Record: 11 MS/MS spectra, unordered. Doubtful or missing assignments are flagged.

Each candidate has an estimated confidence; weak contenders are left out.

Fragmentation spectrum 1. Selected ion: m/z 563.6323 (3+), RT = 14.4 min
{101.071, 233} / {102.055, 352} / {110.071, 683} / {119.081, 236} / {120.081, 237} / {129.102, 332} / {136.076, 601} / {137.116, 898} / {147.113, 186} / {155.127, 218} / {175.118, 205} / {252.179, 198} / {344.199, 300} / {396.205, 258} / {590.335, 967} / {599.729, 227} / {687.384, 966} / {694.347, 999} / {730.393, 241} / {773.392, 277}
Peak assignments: 155.127 is y1 +K[Label:13C(6)15N(2)], 252.179 is y2 +P, 590.335 is y6, 687.384 is y7 +P, 344.199 is y7^2, 730.393 is y15^2, 694.347 is b7, 396.205 is b8^2 +P, 137.116 is y1-H2O, 773.392 is b8-H2O, 101.071 is imm(Q)
Proposed peptide: TQSR[Label:13C(6)15N(4)]PGGPPNPPGPSPK[Label:13C(6)15N(2)] (0.90)

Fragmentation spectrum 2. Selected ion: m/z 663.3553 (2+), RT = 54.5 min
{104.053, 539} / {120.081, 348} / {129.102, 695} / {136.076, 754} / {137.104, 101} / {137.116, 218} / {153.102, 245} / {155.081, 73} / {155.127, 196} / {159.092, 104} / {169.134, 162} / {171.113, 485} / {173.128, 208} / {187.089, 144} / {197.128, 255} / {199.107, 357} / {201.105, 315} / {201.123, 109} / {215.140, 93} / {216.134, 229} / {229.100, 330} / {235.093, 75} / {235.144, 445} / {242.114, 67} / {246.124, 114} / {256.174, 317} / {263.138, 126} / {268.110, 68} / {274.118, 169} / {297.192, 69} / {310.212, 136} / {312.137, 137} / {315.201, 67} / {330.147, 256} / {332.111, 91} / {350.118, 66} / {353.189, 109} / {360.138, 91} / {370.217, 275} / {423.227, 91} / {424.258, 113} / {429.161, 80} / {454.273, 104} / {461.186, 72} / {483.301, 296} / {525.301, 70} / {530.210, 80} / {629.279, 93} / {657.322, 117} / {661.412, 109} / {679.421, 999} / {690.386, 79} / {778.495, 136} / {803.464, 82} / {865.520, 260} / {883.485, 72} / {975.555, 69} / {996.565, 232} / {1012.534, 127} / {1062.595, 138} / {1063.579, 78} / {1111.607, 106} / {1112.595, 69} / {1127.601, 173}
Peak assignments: 155.127 is y1 +K[Label:13C(6)15N(2)], 256.174 is y2 +T, 370.217 is y3 +N, 483.301 is y4 +L, 679.421 is y6 +PV, 778.495 is y7 +V, 865.520 is y8 +S, 996.565 is y9 +M, 1127.601 is y10 +M, 199.107 is b2 +TP, 330.147 is b3 +M, 461.186 is b4 +M, 137.116 is y1-H2O, 353.189 is y3-NH3, 661.412 is y6-H2O, 424.258 is y8-H2O^2, 312.137 is b3-H2O, 530.210 is b5-H2O, 629.279 is b6-H2O, 171.113 is a2, 169.134 is internal VP-CO, 197.128 is internal VP, 201.105 is internal PM-CO, 229.100 is internal PM, 310.212 is internal PVL, 332.111 is internal MMS-H2O, 350.118 is internal MMS, 360.138 is internal PMM, 525.301 is internal PVLNT, 104.053 is imm(M)
Proposed peptide: TPMMSVPVLNTK[Label:13C(6)15N(2)] (0.99)

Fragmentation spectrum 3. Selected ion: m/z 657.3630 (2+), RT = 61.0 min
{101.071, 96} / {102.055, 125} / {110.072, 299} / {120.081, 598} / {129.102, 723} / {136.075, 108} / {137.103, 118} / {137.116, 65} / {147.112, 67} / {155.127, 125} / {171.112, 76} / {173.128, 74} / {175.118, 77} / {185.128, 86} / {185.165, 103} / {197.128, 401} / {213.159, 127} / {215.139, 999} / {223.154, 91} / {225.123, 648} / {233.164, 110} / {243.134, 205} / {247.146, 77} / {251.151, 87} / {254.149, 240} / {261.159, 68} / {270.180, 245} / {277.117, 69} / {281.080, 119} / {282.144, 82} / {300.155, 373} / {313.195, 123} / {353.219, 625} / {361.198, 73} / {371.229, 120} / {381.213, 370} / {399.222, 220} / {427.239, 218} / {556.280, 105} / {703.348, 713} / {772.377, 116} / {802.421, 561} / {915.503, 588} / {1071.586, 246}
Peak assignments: 155.127 is y1 +K[Label:13C(6)15N(2)], 313.195 is y3 +SA, 427.239 is y4 +N, 556.280 is y5 +E, 703.348 is y6 +F, 802.421 is y7 +V, 915.503 is y8 +L, 1071.586 is y10 +GV, 243.134 is b2 +EL, 300.155 is b3 +G, 399.222 is b4 +V, 137.116 is y1-H2O, 225.123 is b2-H2O, 282.144 is b3-H2O, 381.213 is b4-H2O, 102.055 is a1, 215.139 is a2, 371.229 is a4, 171.112 is internal LG, 185.165 is internal VL-CO, 213.159 is internal VL, 247.146 is internal VF, 270.180 is internal LGV, 277.117 is internal FE, 120.081 is imm(F)
Proposed peptide: ELGVLVFENSAK[Label:13C(6)15N(2)] (0.99)

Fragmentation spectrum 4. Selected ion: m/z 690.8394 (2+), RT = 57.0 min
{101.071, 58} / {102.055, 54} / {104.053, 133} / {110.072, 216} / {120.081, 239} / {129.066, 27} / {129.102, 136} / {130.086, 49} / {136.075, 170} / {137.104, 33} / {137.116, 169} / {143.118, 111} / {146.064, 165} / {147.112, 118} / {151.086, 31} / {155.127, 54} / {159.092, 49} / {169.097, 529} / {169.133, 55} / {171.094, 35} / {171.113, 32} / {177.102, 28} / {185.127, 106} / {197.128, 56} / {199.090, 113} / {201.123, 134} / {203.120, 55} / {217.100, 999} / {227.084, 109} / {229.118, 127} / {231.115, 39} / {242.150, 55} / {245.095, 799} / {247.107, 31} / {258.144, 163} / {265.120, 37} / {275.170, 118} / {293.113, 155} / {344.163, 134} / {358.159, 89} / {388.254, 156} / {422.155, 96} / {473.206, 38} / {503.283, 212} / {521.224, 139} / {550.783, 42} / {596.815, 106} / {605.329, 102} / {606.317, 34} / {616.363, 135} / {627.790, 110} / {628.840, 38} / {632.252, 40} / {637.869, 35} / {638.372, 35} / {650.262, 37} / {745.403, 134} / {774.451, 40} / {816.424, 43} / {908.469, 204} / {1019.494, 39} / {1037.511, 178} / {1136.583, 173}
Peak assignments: 147.112 is y1 +K, 275.170 is y2 +Q, 388.254 is y3 +L, 503.283 is y4 +D, 616.363 is y5 +I, 745.403 is y6 +E, 908.469 is y7 +Y, 1037.511 is y8 +E, 1136.583 is y9 +V, 245.095 is b2 +[Acetyl]-AM, 344.163 is b3 +V, 473.206 is b4 +E, 129.102 is y1-H2O, 130.086 is y1-NH3, 258.144 is y2-NH3, 1019.494 is y8-H2O, 227.084 is b2-H2O, 217.100 is a2, 201.123 is internal VE-CO, 203.120 is internal MV-CO, 229.118 is internal VE, 231.115 is internal MV, 242.150 is internal LQ, 293.113 is internal EY, 358.159 is internal EID, 422.155 is internal EYE, 521.224 is internal VEYE, 101.071 is imm(Q), 102.055 is imm(E), 104.053 is imm(M), 136.075 is imm(Y)
Proposed peptide: [Acetyl]-AMVEYEIDLQK (0.80); or other (0.20)

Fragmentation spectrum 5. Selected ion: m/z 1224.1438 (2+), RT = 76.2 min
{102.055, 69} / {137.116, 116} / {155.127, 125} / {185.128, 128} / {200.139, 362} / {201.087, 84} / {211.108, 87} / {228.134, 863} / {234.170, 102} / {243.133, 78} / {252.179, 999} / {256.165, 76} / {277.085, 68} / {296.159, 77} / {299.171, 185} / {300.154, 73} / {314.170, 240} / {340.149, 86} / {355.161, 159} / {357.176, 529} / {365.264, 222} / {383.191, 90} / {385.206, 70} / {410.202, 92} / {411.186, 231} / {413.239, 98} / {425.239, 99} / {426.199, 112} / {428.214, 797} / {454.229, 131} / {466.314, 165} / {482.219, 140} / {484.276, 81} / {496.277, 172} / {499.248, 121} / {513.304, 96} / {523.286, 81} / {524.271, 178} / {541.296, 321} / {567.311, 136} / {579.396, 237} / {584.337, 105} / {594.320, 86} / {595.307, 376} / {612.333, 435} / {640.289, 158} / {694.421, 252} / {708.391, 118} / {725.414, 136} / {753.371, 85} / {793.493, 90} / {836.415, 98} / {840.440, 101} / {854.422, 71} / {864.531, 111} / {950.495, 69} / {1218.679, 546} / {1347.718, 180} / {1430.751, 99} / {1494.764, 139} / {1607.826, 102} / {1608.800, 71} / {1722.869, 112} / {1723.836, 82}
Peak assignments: 155.127 is y1 +K[Label:13C(6)15N(2)], 252.179 is y2 +P, 365.264 is y3 +L, 466.314 is y4 +T, 579.396 is y5 +L, 694.421 is y6 +D, 793.493 is y7 +V, 864.531 is y8 +A, 1218.679 is y11 +PEQ, 1347.718 is y12 +E, 1494.764 is y13 +M[Oxidation], 1607.826 is y14 +L, 1722.869 is y15 +D, 228.134 is b2 +NL, 357.176 is b3 +E, 428.214 is b4 +A, 541.296 is b5 +L, 612.333 is b6 +A, 725.414 is b7 +L, 840.440 is b8 +D, 137.116 is y1-H2O, 234.170 is y2-H2O, 1430.751 is y13-CH4SO, 211.108 is b2-NH3, 340.149 is b3-NH3, 410.202 is b4-H2O, 411.186 is b4-NH3, 523.286 is b5-H2O, 524.271 is b5-NH3, 594.320 is b6-H2O, 595.307 is b6-NH3, 708.391 is b7-NH3, 200.139 is a2, 513.304 is a5, 584.337 is a6, 185.128 is internal AL, 201.087 is internal EA, 243.133 is internal LE, 256.165 is internal ALA, 277.085 is internal M[Oxidation]E, 296.159 is internal LEA-H2O, 299.171 is internal QAV, 300.154 is internal ALD, 314.170 is internal LEA, 355.161 is internal PEQ, 385.206 is internal EALA, 413.239 is internal LALD, 426.199 is internal PEQA, 640.289 is internal PEQAVD, 102.055 is imm(E)
Proposed peptide: NLEALALDLM[Oxidation]EPEQAVDLTLPK[Label:13C(6)15N(2)] (0.99)

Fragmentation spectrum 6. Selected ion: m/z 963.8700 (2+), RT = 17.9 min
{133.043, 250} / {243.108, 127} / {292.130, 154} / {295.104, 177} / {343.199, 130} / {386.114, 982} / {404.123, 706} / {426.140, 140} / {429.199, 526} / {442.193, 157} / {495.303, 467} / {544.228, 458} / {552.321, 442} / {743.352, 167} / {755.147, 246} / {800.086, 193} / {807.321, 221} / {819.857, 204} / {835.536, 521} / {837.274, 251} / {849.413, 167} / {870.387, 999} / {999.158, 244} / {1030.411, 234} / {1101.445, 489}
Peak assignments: 429.199 is y3 +C[Carbamidomethyl]NK[Label:13C(6)15N(2)], 544.228 is y4 +D, 870.387 is y7 +PTQ, 1030.411 is y8 +C[Carbamidomethyl], 1101.445 is y9 +A, 404.123 is b3 +ENC[Carbamidomethyl], 386.114 is b3-H2O, 292.130 is internal YQ, 442.193 is internal PTQD, 133.043 is imm(C(cam))
Proposed peptide: ENC[Carbamidomethyl]MYQAC[Carbamidomethyl]PTQDC[Carbamidomethyl]NK[Label:13C(6)15N(2)] (0.90)

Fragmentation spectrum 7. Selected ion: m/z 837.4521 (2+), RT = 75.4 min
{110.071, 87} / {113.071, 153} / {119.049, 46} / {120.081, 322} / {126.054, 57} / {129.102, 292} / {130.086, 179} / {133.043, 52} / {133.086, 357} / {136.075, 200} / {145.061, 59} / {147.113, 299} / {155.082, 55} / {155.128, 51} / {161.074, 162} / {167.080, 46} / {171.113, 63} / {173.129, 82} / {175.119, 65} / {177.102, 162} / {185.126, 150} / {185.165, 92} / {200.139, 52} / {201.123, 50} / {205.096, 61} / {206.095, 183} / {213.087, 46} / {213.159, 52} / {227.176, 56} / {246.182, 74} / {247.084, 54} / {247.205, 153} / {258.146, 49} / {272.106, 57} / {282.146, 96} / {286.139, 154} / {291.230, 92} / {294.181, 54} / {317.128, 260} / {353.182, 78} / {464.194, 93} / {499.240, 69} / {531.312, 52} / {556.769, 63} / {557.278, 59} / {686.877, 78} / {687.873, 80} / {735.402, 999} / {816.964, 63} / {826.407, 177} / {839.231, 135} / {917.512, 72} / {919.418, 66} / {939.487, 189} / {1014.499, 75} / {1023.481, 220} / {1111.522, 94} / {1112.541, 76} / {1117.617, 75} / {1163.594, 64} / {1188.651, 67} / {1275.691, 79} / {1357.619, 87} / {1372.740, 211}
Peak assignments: 147.113 is y1 +K, 246.182 is y2 +V, 531.312 is y4 +D[Carbamidomethyl]L, 917.512 is y7 +C[Carbamidomethyl]LL, 1117.617 is y9 +SL, 1188.651 is y10 +A, 1275.691 is y11 +S, 1372.740 is y12 +P, 686.877 is y12^2, 735.402 is y13^2 +P, 205.096 is b2 +GF, 557.278 is b6, 129.102 is y1-H2O, 130.086 is y1-NH3, 177.102 is a2, 282.146 is internal PPS, 353.182 is internal PPSA, 120.081 is imm(F), 133.043 is imm(C(cam))
Proposed peptide: GFPPSASLC[Carbamidomethyl]LLD[Carbamidomethyl]LVK (0.75); or other (0.25)

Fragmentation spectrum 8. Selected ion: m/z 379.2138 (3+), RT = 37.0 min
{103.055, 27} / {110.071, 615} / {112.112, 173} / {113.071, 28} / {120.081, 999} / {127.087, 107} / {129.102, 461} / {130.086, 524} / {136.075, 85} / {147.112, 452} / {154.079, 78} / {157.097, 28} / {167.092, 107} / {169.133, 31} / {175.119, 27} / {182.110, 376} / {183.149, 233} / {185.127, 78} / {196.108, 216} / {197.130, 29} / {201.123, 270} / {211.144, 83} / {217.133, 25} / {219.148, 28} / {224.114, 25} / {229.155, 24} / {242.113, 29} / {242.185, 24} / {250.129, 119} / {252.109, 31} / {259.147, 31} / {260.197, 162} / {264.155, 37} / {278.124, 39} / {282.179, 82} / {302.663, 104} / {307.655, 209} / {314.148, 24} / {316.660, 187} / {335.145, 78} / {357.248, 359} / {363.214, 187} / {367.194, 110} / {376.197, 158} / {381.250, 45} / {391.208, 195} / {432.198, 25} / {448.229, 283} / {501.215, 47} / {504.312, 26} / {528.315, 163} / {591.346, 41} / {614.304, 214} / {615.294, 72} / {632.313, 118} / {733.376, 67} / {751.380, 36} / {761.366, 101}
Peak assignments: 147.112 is y1 +K, 260.197 is y2 +L, 357.248 is y3 +P, 504.312 is y4 +F, 591.346 is y5 +S, 197.130 is b2 +[Delta:H(2)C(2)]-LG, 391.208 is b4 +GH, 196.108 is b4^2, 448.229 is b5 +G, 632.313 is b7 +PS, 316.660 is b7^2, 129.102 is y1-H2O, 130.086 is y1-NH3, 242.185 is y2-H2O, 614.304 is b7-H2O, 307.655 is b7-H2O^2, 761.366 is b8-H2O, 112.112 is a1, 169.133 is a2, 363.214 is a4, 183.149 is internal PL-CO, 211.144 is internal PL, 242.113 is internal GPS, 252.109 is internal GGH, 110.071 is imm(H), 120.081 is imm(F)
Proposed peptide: [Delta:H(2)C(2)]-LGGHGPSFPLK (0.90)

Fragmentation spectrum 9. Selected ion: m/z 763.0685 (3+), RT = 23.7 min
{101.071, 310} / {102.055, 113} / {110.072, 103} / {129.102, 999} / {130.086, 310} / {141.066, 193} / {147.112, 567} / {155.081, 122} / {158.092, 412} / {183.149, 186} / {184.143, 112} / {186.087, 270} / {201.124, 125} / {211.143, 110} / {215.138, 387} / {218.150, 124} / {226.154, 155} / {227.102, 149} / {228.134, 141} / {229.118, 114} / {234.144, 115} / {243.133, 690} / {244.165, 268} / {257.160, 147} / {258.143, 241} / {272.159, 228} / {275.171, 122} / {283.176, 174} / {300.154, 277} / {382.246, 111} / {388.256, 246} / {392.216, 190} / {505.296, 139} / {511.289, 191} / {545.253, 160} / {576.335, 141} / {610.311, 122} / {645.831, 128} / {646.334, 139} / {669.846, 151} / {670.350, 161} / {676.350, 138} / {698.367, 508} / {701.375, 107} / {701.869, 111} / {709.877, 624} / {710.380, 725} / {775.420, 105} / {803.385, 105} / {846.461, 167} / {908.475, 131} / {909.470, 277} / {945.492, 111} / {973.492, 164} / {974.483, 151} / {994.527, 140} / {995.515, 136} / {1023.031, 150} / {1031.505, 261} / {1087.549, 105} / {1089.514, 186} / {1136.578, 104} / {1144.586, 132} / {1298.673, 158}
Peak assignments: 147.112 is y1 +K, 234.144 is y2 +S, 392.216 is y4 +GT, 505.296 is y5 +L, 576.335 is y6 +A, 909.470 is y16^2, 973.492 is y17^2 +Q, 1023.031 is y18^2 +V, 1087.549 is y19^2 +E, 243.133 is b2 +LE, 129.102 is y1-H2O, 130.086 is y1-NH3, 215.138 is a2, 272.159 is internal LGT, 101.071 is imm(Q), 102.055 is imm(E)
Proposed peptide: LEVQATD[Carbamidomethyl]REENKQIALGTSK (0.15); or LEVQATDREE[Carbamidomethyl]NKQIALGTSK (0.10); or LEVQATDRE[Carbamidomethyl]ENKQIALGTSK (0.10); or other (0.65)

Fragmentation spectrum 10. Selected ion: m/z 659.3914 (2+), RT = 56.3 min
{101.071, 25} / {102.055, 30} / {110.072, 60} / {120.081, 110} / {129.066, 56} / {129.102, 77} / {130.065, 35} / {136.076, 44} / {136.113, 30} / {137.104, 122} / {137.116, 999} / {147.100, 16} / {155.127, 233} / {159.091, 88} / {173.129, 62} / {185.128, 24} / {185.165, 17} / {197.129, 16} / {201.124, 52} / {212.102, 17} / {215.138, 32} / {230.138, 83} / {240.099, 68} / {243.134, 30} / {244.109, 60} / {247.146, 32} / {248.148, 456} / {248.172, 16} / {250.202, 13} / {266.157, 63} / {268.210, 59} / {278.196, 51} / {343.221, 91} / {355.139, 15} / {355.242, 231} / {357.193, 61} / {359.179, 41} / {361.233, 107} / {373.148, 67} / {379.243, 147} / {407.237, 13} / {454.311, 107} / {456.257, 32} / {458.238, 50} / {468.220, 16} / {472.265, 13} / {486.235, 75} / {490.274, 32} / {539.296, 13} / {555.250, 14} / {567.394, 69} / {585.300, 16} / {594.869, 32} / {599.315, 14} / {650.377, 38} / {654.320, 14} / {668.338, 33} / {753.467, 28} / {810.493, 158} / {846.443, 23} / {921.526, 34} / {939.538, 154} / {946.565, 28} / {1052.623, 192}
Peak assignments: 155.127 is y1 +K[Label:13C(6)15N(2)], 268.210 is y2 +I, 355.242 is y3 +S, 454.311 is y4 +V, 567.394 is y5 +L, 753.467 is y6 +W, 810.493 is y7 +G, 939.538 is y8 +E, 1052.623 is y9 +L, 594.869 is y10^2 +K[Label:13C(6)15N(2)], 266.157 is b2 +EK[Label:13C(6)15N(2)], 379.243 is b3 +L, 137.116 is y1-H2O, 250.202 is y2-H2O, 921.526 is y8-H2O, 248.148 is b2-H2O, 361.233 is b3-H2O, 490.274 is b4-H2O, 102.055 is a1, 173.129 is internal SI-CO, 201.124 is internal SI, 215.138 is internal LE-CO, 243.134 is internal LE, 244.109 is internal GW, 355.139 is internal EGW-H2O, 357.193 is internal GWL, 373.148 is internal EGW, 456.257 is internal GWLV, 486.235 is internal LEGW, 159.091 is imm(W)
Proposed peptide: EK[Label:13C(6)15N(2)]LEGWLVSIK[Label:13C(6)15N(2)] (0.99)

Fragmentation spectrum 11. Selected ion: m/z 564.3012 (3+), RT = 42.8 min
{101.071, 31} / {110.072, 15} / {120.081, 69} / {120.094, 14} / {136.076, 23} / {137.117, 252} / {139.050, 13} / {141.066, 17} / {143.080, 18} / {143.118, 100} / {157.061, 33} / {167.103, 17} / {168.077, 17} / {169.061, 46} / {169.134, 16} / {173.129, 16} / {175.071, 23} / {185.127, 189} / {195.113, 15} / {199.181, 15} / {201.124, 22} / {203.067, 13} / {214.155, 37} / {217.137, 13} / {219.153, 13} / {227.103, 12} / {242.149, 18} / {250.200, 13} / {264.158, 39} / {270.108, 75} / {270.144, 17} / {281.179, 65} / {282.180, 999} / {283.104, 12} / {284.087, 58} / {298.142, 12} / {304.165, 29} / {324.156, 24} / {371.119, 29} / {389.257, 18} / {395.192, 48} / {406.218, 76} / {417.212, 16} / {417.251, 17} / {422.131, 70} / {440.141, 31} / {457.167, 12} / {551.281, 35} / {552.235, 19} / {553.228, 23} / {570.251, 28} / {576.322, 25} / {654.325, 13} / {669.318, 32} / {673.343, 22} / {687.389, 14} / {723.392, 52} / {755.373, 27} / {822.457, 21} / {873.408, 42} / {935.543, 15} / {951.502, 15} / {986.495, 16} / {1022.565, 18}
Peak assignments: 185.127 is y1 +R[Label:13C(6)15N(4)], 282.180 is y2 +P, 551.281 is y5 +PGD, 687.389 is y6 +K[Label:13C(6)15N(2)], 168.077 is b2-H2O, 169.061 is b2-NH3, 283.104 is b3-H2O, 284.087 is b3-NH3, 371.119 is b4-NH3, 457.167 is b5-H2O, 570.251 is b6-H2O, 669.318 is b7-H2O, 873.408 is b9-H2O, 986.495 is b10-H2O, 101.071 is a1, 157.061 is internal SS-H2O, 173.129 is internal SL-CO, 175.071 is internal SS, 201.124 is internal SL, 203.067 is internal DS, 250.200 is internal IK[Label:13C(6)15N(2)], 270.108 is internal PGD, 304.165 is internal VFG, 406.218 is internal K[Label:13C(6)15N(2)]PGD, 417.251 is internal LVFG, 120.081 is imm(F)
Proposed peptide: QGDSSLVFGIK[Label:13C(6)15N(2)]PGDPR[Label:13C(6)15N(4)] (0.85); or other (0.15)

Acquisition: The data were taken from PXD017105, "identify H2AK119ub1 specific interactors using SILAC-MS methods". Sampled organism(s): Homo sapiens. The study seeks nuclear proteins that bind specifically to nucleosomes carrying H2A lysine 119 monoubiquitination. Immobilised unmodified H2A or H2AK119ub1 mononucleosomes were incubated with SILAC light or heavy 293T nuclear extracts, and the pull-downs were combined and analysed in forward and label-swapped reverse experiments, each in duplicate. Proteins were cut into peptides with trypsin. Tandem mass spectra were obtained on Q Exactive by means of HCD fragmentation.